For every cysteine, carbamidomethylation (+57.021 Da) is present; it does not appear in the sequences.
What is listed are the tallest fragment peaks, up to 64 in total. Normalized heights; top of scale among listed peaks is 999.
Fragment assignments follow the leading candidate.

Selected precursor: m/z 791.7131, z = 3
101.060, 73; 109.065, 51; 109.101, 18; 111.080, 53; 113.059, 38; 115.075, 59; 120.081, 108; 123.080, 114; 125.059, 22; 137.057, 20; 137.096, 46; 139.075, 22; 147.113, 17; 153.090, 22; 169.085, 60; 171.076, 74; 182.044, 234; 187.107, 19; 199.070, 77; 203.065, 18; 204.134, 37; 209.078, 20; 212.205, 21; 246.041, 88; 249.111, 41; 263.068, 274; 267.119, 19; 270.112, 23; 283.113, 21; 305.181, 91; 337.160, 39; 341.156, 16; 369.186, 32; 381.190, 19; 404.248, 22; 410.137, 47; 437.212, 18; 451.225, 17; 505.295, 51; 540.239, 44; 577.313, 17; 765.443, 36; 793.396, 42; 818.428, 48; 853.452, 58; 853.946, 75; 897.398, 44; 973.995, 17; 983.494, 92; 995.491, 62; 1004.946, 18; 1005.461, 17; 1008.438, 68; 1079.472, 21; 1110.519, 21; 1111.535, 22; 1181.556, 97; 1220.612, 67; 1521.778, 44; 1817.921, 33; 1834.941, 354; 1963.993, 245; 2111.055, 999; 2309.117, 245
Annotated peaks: 2111.055 is y19, 1834.941 is y17, 263.068 is b2, 1963.993 is y18, 120.081 is immonium F, 1181.556 is y11, 305.181 is y3, 199.070 is b2-CH4SO, 853.946 is y16++ isotope, 1008.438 is b8, 995.491 is y9, 853.452 is y16++, 505.295 is y5, 410.137 is b3, 1521.778 is y14, 540.239 is b9++, 204.134 is y2, 765.443 is y7, 1817.921 is y17-NH3, 404.248 is y4, 1110.519 is y10, 1079.472 is b9, 187.107 is y2-NH3, 147.113 is y1, 973.995 is y18-NH3++
Peptide candidates:
- DM[+15.9949]FEEALRALADDDFLTVTGK - 0.99
PTMs: oxidation on M2 | Formula: C103H161N25O37S | Monoisotopic mass: 2372.1206 Da | Mass error: -1.3 ppm | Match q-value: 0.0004 | Neutral mass: 2372.117 Da | Order not fixed by the main ion series: D1-M2, A6-L7, F15-L16

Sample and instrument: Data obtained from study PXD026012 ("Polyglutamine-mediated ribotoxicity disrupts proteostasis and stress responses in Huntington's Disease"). The study covers Homo sapiens and Mus musculus. The sample: method: HCD, Orbitrap MS/MS peak list (MaxQuant). For digestion, trypsin was used. Fragment m/z values are singly charged equivalents where a charge could be assigned, and as recorded otherwise.